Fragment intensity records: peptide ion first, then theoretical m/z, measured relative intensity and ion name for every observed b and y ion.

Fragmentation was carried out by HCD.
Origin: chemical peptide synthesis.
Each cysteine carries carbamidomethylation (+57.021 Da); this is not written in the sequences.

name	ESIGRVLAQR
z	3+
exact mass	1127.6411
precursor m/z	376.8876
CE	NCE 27
400.2485(100)(y7(2+))  456.7905(29)(y8(2+))  374.2146(26)(y3)  500.3065(15)(y9(2+))  487.2987(11)(y4)
175.1190(6)(y1)  303.1775(4)(y2)  371.7378(4)(y6(2+))  586.3671(3)(y5)

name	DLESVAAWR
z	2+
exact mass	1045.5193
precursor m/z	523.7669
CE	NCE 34
503.2725(100)(y4)  689.3729(90)(y6)  229.1183(68)(b2)  818.4155(57)(y7)  175.1190(40)(y1)
602.3409(34)(y5)  432.2354(33)(y3)  358.1609(24)(b3)  361.1983(17)(y2)  445.1929(6)(b4)
252.1399(4)(y4(2+))  301.6741(1)(y5(2+))

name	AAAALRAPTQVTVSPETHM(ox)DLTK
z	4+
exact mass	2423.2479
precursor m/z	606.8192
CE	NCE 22
761.3985(100)(y21(3+))  737.7194(37)(y20(3+))  714.0404(35)(y19(3+))  143.0815(31)(b2)  687.8321(29)(y12(2+))
737.3663(22)(y13(2+))  214.1186(18)(b3)  525.8063(16)(b11(2+))  476.2715(15)(y4)  676.3457(15)(y18(3+))
587.7740(14)(y10(2+))  601.3234(12)(b18(3+))  637.3083(12)(y11(2+))  285.1557(11)(b4)  576.3302(11)(b12(2+))
951.5370(8)(b10)  544.2581(7)(y9(2+))  398.2398(6)(b5)  625.3780(5)(b7)  600.6330(4)(y16(3+))
785.0775(4)(y22(3+))  491.9133(3)(y13(3+))  801.3956(3)(y14(2+))  823.4785(3)(b9)  1087.5088(3)(y9)
534.5995(2)(y14(3+))  624.3120(2)(y17(3+))  760.3658(2)(y6)  1050.6055(2)(b11)  1174.5409(2)(y10)
277.6741(1)(b6(2+))  412.2429(1)(b9(2+))  458.8905(1)(y12(3+))  625.8644(1)(b13(2+))  900.4459(1)(y16(2+))

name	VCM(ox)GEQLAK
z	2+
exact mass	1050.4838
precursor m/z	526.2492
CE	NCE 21
476.7150(100)(y8(2+))  792.3920(94)(y7)  260.1064(62)(b2)  645.3566(33)(y6)  905.3856(11)(b8)
952.4227(11)(y8)  147.1128(10)(y1)  218.1499(10)(y2)  407.1418(10)(b3)  834.3484(8)(b7)
459.2926(7)(y4)  331.2340(4)(y3)  593.2058(4)(b5)  396.6996(3)(y7(2+))  588.3351(3)(y5)
721.2643(3)(b6)  464.1632(2)(b4)

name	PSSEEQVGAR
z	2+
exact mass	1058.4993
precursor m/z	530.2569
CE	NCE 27
962.4537(100)(y9)  875.4218(99)(y8)  185.0921(49)(b2)  303.1775(29)(y3)  659.3471(26)(y6)
402.2459(17)(y4)  788.3897(16)(y7)  175.1190(9)(y1)  401.1667(8)(b4)  272.1241(7)(b3)
757.3363(6)(b7)  481.7305(5)(y9(2+))

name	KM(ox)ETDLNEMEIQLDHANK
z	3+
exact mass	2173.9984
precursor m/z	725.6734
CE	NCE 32
977.4244(100)(b8)  938.5054(83)(y8)  697.3628(80)(y6)  825.4213(78)(y7)  469.2518(67)(y4)
1067.5480(61)(y9)  734.3389(59)(b6)  584.2787(57)(y5)  621.2549(57)(b5)  848.3818(57)(b7)
489.2159(45)(b8(2+))  1237.5076(45)(b10)  332.1928(31)(y3)  1198.5885(29)(y10)  261.1557(27)(y2)
147.1128(21)(y1)  469.7563(17)(y8(2+))  1108.4650(17)(b9)  424.6945(13)(b7(2+))  413.2143(12)(y7(2+))
276.1376(10)(b2)  1327.6311(10)(y11)  506.2279(8)(b4)  599.7979(8)(y10(2+))  405.1802(7)(b3)
619.2574(7)(b10(2+))  950.4413(7)(y16(2+))  349.1850(6)(y6(2+))  721.3406(6)(y12(2+))  554.7361(5)(b9(2+))
835.3961(5)(y14(2+))  1350.5916(4)(b11)  367.6731(3)(b6(2+))

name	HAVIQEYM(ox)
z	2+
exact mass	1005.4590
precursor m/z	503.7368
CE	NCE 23
166.0532(100)(y1)  841.4203(88)(b7)  678.3569(83)(b6)  329.1166(47)(y2)  549.3143(25)(b5)
421.2558(19)(b4)  209.1033(11)(b2)  308.1717(11)(b3)  339.6821(9)(b6(2+))  458.1591(7)(y3)

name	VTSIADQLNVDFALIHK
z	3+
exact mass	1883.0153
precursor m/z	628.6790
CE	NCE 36
284.1717(100)(y2)  201.1234(79)(b2)  843.4723(48)(y7)  1056.5836(39)(y9)  397.2558(33)(y3)
728.4454(31)(y6)  581.3770(24)(y5)  510.3398(21)(y4)  942.5407(21)(y8)  1169.6677(16)(y10)
147.1128(11)(y1)  715.3621(7)(b7)  1412.7533(5)(y12)  288.1554(4)(b3)  472.2766(4)(b5)
1483.7904(4)(y13)  364.7263(3)(y6(2+))  401.2395(3)(b4)  587.3035(3)(b6)  742.3988(3)(y13(2+))
1297.7263(3)(y11)  649.3668(2)(y11(2+))  828.4462(2)(b8)  1041.5575(2)(b10)  471.7740(1)(y8(2+))
528.7955(1)(y9(2+))  706.8802(1)(y12(2+))  1156.5845(1)(b11)

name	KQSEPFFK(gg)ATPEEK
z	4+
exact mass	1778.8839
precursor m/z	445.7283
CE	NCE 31
502.2508(100)(y4)  473.2354(69)(b4)  570.2882(37)(b5)  276.1554(31)(y2)  674.3356(29)(y6)
147.1128(27)(y1)  251.6290(27)(y4(2+))  532.2745(26)(y8(2+))  717.3566(17)(b6)  344.1928(12)(b3)
458.7404(11)(y7(2+))  257.1608(9)(b2)  393.2049(8)(b9(3+))  405.1980(8)(y3)  864.4250(8)(b7)
459.2383(6)(b11(3+))  654.3351(6)(y10(2+))  916.4734(6)(y7)  589.3036(4)(b9(2+))  237.1214(2)(b4(2+))
285.6477(2)(b5(2+))  302.1529(2)(y5(2+))  553.7851(2)(b8(2+))  1063.5419(2)(y8)  359.1819(1)(b6(2+))

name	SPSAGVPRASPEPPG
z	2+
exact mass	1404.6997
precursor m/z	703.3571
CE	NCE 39
270.1448(100)(y3)  173.0921(77)(y2)  1136.5695(21)(b12)  185.0921(18)(b2)  907.4632(14)(y9)
1063.5531(9)(y11)  272.1241(7)(b3)  1221.6222(7)(y13)  400.1827(5)(b5)  412.2247(4)(b9(2+))
499.2511(4)(b6)  1134.5902(4)(y12)  910.4741(3)(b10)  343.1612(2)(b4)  752.4050(2)(b8)
823.4421(2)(b9)  1006.5316(2)(y10)  1007.5269(2)(b11)  496.2402(1)(y5)

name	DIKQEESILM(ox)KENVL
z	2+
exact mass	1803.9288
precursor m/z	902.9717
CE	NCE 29
787.8901(100)(b13(2+))  837.4244(100)(b14(2+))  845.4582(91)(y14(2+))  788.9162(90)(y13(2+))  862.4703(78)(y7)
485.2718(69)(b4)  602.3508(69)(y5)  614.3144(54)(b5)  743.3570(54)(b6)  749.3862(48)(y6)
730.8687(46)(b12(2+))  943.4731(37)(b8)  1056.5571(31)(b9)  357.2133(28)(b3)  1062.5863(28)(y9)
830.3890(25)(b7)  1203.5925(21)(b10)  1320.6715(18)(y11)  231.1703(15)(y2)  229.1183(12)(b2)
1191.6289(12)(y10)  1448.7301(10)(y12)  345.2133(7)(y3)  1331.6875(6)(b11)  132.1019(3)(y1)

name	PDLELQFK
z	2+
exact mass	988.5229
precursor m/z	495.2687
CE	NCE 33
213.0870(100)(b2)  892.4775(98)(y7)  777.4505(63)(y6)  294.1812(44)(y2)  535.3239(40)(y4)
664.3665(33)(y5)  147.1128(32)(y1)  422.2398(24)(y3)  455.2137(23)(b4)  326.1711(22)(b3)
568.2977(11)(b5)  696.3563(6)(b6)  268.1656(2)(y4(2+))  843.4247(2)(b7)

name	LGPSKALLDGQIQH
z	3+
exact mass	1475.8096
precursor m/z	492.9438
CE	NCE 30
682.3701(100)(y13(2+))  156.0768(68)(y1)  697.3264(62)(y6)  667.4138(43)(b7)  653.8593(42)(y12(2+))
171.1128(41)(b2)  582.2994(41)(y5)  397.2194(31)(y3)  810.4105(27)(y7)  554.3297(20)(b6)
284.1353(19)(y2)  605.3329(19)(y11(2+))  242.1499(16)(b5(2+))  994.5316(15)(y9)  561.8170(12)(y10(2+))
661.3774(11)(b13(2+))  923.4945(9)(y8)

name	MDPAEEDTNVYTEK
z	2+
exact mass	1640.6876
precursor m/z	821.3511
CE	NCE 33
698.3174(100)(y12(2+))  1227.5376(58)(y10)  540.2664(55)(y4)  1098.4950(48)(y9)  1298.5747(44)(y11)
377.2031(37)(y3)  969.4524(35)(y8)  854.4254(25)(y7)  247.0747(21)(b2)  1395.6274(15)(y12)
147.1128(14)(y1)  639.3348(14)(y5)  276.1554(13)(y2)  753.3777(13)(y6)  344.1275(9)(b3)
544.2072(8)(b5)  415.1646(7)(b4)  673.2498(3)(b6)  1510.6544(3)(y13)  755.8308(2)(y13(2+))
649.7910(1)(y11(2+))